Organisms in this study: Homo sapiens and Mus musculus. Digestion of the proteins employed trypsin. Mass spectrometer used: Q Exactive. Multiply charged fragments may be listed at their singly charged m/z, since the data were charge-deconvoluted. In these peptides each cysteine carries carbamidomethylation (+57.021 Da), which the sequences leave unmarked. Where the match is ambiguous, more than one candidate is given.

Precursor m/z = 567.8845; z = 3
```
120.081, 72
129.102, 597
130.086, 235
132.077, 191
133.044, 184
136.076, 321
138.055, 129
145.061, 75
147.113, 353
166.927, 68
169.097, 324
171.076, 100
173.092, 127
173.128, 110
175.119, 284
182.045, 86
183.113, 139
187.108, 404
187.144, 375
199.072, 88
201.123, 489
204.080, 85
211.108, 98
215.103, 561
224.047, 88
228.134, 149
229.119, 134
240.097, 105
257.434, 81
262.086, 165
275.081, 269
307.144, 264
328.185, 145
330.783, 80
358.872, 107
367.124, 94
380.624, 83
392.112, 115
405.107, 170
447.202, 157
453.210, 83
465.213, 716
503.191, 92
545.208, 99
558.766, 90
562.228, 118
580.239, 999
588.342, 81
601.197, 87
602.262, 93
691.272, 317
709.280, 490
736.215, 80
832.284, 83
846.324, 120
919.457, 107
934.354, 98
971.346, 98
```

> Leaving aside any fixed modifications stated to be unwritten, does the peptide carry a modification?
Yes, the peptide carries oxidation on M8.

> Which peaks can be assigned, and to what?
y1 147.113, y2 307.144, y4 465.213, y5 580.239, y6 709.280, y8 971.346, b2 215.103, b3 328.185, b5 602.262, b7 846.324, y1-18 129.102, y1-17 130.086, y4-18 447.202, y5-18 562.228, y6-18 691.272, a2 187.108, internal-DI-28 201.123, internal-IN 228.134, internal-DI 229.119, internal-TC 262.086, internal-NC 275.081, internal-EDM(+15.99) 392.112, internal-CED 405.107, internal-DINC 503.191, Imm-C(cam) 133.044

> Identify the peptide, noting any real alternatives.
#1 VDINCEDM(+15.99)EDGTCK	99%

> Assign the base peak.
That's y5 at m/z 580.239, in other words the last 5 residues (DGTCK), charge 1+.

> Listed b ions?
b2, b3, b5 and b7.

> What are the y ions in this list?
y1, y2, y4, y5, y6 and y8.